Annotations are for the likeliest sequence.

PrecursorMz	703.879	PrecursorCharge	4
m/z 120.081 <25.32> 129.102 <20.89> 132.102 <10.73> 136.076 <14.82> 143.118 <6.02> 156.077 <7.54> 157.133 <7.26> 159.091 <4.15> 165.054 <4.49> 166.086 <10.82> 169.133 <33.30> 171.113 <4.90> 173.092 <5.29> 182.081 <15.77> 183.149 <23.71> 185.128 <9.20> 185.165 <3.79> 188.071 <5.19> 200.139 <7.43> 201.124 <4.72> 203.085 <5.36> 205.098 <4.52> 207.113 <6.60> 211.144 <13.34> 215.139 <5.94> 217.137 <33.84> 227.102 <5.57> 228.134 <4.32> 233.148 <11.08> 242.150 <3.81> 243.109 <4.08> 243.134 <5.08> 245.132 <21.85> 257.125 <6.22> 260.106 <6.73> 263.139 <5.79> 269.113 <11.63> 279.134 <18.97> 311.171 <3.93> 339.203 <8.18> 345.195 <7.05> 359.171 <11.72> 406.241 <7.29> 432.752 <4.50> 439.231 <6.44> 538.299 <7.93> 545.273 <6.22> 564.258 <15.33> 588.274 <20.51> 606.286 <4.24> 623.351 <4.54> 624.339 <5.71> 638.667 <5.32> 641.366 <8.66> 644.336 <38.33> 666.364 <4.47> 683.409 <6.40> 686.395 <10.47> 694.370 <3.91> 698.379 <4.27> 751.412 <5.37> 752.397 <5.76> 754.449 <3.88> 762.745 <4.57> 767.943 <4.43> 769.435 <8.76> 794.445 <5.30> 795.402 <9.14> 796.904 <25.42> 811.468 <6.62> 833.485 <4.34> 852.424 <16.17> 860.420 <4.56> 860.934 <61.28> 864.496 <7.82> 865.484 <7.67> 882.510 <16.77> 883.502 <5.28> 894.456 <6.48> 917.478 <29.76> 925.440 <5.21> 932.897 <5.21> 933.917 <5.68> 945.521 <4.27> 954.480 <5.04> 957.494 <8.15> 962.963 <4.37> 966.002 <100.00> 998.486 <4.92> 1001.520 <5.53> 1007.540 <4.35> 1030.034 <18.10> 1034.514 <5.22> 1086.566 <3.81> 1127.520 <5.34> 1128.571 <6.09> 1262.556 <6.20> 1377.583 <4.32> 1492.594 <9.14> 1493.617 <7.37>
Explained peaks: 182.081 -> y1 +Y | 269.113 -> y2 +S | 666.364 -> y5 +RLQ | 795.402 -> y6 +E | 894.456 -> y7 +V | 1007.540 -> y8 +L | 796.904 -> y13^2 | 860.934 -> y14^2 +Q | 917.478 -> y15^2 +I | 966.002 -> y16^2 +P | 644.336 -> y16^3 | 1001.520 -> y17^2 +A | 1030.034 -> y18^2 +G | 1086.566 -> y19^2 +I | 641.366 -> b6 | 754.449 -> b7 +I | 811.468 -> b8 +G | 406.241 -> b8^2 | 882.510 -> b9 +A | 439.231 -> y7-NH3^2 | 852.424 -> y14-NH3^2 | 957.494 -> y16-NH3^2 | 311.171 -> b3-NH3 | 623.351 -> b6-H2O | 624.339 -> b6-NH3 | 794.445 -> b8-NH3 | 864.496 -> b9-H2O | 865.484 -> b9-NH3 | 432.752 -> b9-H2O^2 | 143.118 -> internal IG-CO | 157.133 -> internal LA-CO | 171.113 -> internal IG | 183.149 -> internal PI-CO | 185.128 -> internal LA | 200.139 -> internal AK | 211.144 -> internal PI | 215.139 -> internal EI-CO | 242.150 -> internal IQ | 243.134 -> internal EI | 339.203 -> internal PIQ | 136.076 -> Imm-Y
Best candidate: QAKLAEIGAPIQGNREELVERLQSY (0.99)
Chemical formula: C122H202N36O40; Matched intensity: 53%; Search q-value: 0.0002; Protein: Splicing factor 3B subunit 2 (SF3B2, Q13435); Protein positions: 33-57; Species: Homo sapiens

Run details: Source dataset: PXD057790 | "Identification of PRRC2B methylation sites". Organism: Homo sapiens. Anti-HA immunoprecipitation from HEK 293T cells; S-trap digestion with chymotrypsin, reduction and alkylation, Oasis HLB cleanup; nanoAcquity nanoLC on Q Exactive Plus, DDA Top10; Proteome Discoverer search for arginine methylation. Protein digestion was performed with chymotrypsin. Peptide fragmentation: HCD.